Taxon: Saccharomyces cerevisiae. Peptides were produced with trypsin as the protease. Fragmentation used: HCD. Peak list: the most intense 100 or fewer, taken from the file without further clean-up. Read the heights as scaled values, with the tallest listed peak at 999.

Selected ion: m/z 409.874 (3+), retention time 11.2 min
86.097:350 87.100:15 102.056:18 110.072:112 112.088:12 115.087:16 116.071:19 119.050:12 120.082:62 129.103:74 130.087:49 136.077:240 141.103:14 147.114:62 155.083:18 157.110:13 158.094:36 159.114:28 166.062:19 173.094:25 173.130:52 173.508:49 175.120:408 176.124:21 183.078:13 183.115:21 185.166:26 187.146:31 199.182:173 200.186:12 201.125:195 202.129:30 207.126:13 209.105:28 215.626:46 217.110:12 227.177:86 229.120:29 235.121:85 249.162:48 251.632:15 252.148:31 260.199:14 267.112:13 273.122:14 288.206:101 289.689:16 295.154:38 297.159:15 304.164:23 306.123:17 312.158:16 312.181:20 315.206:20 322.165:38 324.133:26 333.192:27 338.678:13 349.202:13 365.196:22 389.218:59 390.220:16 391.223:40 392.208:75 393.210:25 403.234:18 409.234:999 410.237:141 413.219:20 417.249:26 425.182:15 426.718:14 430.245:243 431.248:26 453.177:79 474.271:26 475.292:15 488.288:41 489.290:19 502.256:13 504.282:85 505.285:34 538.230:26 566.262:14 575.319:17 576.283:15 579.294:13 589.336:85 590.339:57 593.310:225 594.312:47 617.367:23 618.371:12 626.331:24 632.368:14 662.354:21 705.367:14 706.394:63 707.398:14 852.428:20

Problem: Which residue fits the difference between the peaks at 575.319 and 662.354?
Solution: The residue mass of serine (S) is 87.032, which matches the gap of 87.035.

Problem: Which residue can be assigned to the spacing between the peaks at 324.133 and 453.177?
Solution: With a residue mass of 129.043, glutamate (E) matches the gap of 129.044.

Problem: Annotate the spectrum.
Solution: 86.097: imm. L/I; 87.100: imm. L/I isotope; 102.056: imm. E; 110.072: imm. H; 112.088: imm. R-17; 157.110: y1-18; 158.094: y1-17; 175.120: y1; 176.124: y1 isotope; 209.105: b2; 288.206: y2; 306.123: b3-18; 324.133: b3; 403.234: y3; 425.182: a4; 453.177: b4; 474.271: y4; 566.262: b5; 575.319: y5; 662.354: y6

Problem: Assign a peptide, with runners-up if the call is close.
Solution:
#1 HADEISTADLR | 99%

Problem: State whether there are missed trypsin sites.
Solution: No missed sites.

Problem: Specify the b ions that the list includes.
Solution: b2, b3, b4 and b5.